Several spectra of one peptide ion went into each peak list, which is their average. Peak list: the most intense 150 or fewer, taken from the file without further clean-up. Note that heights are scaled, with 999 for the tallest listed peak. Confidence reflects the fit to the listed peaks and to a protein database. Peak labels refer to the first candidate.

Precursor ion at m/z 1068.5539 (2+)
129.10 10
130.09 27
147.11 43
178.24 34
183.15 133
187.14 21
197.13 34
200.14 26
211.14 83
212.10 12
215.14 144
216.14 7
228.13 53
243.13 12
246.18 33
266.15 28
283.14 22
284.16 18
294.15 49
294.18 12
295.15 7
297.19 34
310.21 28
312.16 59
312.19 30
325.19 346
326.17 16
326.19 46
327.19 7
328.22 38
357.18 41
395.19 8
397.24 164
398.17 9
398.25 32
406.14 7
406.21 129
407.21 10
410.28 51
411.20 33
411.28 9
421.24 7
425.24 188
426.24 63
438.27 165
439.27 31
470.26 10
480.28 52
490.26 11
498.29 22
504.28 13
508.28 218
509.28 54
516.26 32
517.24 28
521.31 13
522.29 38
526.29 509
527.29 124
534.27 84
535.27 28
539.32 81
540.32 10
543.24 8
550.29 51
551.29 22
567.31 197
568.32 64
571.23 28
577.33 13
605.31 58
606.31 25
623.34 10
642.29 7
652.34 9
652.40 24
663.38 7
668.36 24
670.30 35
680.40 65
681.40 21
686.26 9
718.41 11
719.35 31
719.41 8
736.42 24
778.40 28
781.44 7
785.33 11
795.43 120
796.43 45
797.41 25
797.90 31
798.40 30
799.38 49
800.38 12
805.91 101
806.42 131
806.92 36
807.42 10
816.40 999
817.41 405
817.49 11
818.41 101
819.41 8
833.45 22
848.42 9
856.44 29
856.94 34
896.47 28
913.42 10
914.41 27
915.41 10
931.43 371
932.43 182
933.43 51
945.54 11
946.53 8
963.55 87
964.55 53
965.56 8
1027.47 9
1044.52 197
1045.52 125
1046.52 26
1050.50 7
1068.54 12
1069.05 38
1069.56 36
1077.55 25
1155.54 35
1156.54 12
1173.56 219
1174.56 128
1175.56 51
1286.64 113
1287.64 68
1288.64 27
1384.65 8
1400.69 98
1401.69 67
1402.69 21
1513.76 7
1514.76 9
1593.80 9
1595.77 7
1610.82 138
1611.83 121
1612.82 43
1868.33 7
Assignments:
- 147.11: y1
- 246.18: y2
- 406.21: y3
- 534.27: y4
- 605.31: y5
- 719.35: y6
- 816.40: y7
- 931.43: y8
- 1044.52: y9
- 1173.56: y10
- 1286.64: y11
- 1400.69: y12
- 1513.76: y13
- 1610.82: y14
- 805.91: y14++
- 856.44: y15++
- 312.16: b3
- 425.24: b4
- 526.29: b5
- 623.34: b6
- 736.42: b7
- 963.55: b9
- 129.10: y1-H2O
- 130.09: y1-NH3
- 516.26: y4-H2O
- 517.24: y4-NH3
- 799.38: y7-NH3
- 913.42: y8-H2O
- 914.41: y8-NH3
- 1155.54: y10-H2O
- 1593.80: y14-NH3
- 294.15: b3-H2O
- 508.28: b5-H2O
- 718.41: b7-H2O
- 945.54: b9-H2O
- 284.16: a3
- 397.24: a4
- 498.29: a5
- 183.15: int. PL-CO
- 187.14: int. LT-CO
- 197.13: int. LT-H2O
- 200.14: int. LN-CO
- 211.14: int. PL
- 212.10: int. PN
- 215.14: int. LT
- 228.13: int. LN
- 243.13: int. LE
- 283.14: int. PNA
- 294.18: int. LTP-H2O
- 310.21: int. LLT-H2O
- 312.19: int. LTP
- 325.19: int. PLN
- 326.17: int. IDP
- 328.22: int. LLT
- 357.18: int. NLE
- 398.17: int. DPNA
- 411.20: int. PNAQ
- 426.24: int. TPLN
- 438.27: int. PLNL
- 470.26: int. LNLE
- 567.31: int. PLNLE
- 571.23: int. PNAQC[Carbamidomethyl]
- 670.30: int. PNAQC[Carbamidomethyl]V
- 680.40: int. PLNLEI
- 216.14: int. LT iso1
- 295.15: b3-H2O iso1
- 326.19: int. PLN iso1
- 327.19: int. PLN iso2
- 398.25: a4 iso1
- 407.21: y3 iso1
- 439.27: int. PLNL iso1
- 509.28: b5-H2O iso1
- 527.29: b5 iso1
- 535.27: y4 iso1
- 568.32: int. PLNLE iso1
- 606.31: y5 iso1
- 681.40: int. PLNLEI iso1
- 719.41: b7-H2O iso1
- 800.38: y7-NH3 iso1
- 806.42: y14++ iso1
- 806.92: y14++ iso2
- 807.42: y14++ iso3
- 817.41: y7 iso1
- 818.41: y7 iso2
- 819.41: y7 iso3
- 856.94: y15++ iso1
- 915.41: y8-NH3 iso1
- 932.43: y8 iso1
- 933.43: y8 iso2
- 946.53: b9-H2O iso1
- 964.55: b9 iso1
- 965.56: b9 iso2
- 1045.52: y9 iso1
- 1046.52: y9 iso2
- 1156.54: y10-H2O iso1
- 1174.56: y10 iso1
- 1175.56: y10 iso2
- 1287.64: y11 iso1
- 1288.64: y11 iso2
- 1401.69: y12 iso1
- 1402.69: y12 iso2
- 1514.76: y13 iso1
- 1611.83: y14 iso1
- 1612.82: y14 iso2
Interpretation: E[Glu->pyro-Glu]SLLTPLNLEIDPNAQC[Carbamidomethyl]VK
Posterior probability: 0.99
Alternatives: -
Mods: cyclisation to pyroglutamate on E1 and carbamidomethylation on C17; Chemical formula: C93H154N24O31S; Monoisotopic mass: 2135.0933 Da; Explained intensity: 88%; Backbone bonds with an ion: 16 of 18

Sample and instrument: The specimen is from Homo sapiens. Fragmentation | HCD.